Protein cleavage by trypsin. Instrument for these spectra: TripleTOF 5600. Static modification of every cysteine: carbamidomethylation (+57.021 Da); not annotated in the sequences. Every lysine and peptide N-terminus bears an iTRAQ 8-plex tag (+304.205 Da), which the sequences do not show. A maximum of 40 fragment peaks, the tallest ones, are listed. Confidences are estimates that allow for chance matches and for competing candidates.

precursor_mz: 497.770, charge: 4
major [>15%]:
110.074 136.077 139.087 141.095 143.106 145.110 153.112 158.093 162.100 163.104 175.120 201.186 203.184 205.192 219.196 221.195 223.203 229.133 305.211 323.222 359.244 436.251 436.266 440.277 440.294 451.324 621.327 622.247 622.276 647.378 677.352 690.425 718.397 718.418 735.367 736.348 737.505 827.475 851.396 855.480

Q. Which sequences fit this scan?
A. RGEAHLAVNDFDLAR, probability 99%

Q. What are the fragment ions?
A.
y1	175.120
y3	359.244
y5	621.327
y6	736.348
b3	647.378
b4	718.418
b5	855.480
y1-NH3	158.093
y2-NH3	229.133
a4	690.425

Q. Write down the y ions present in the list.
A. y1, y3, y5 and y6.

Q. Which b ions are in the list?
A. b3, b4 and b5.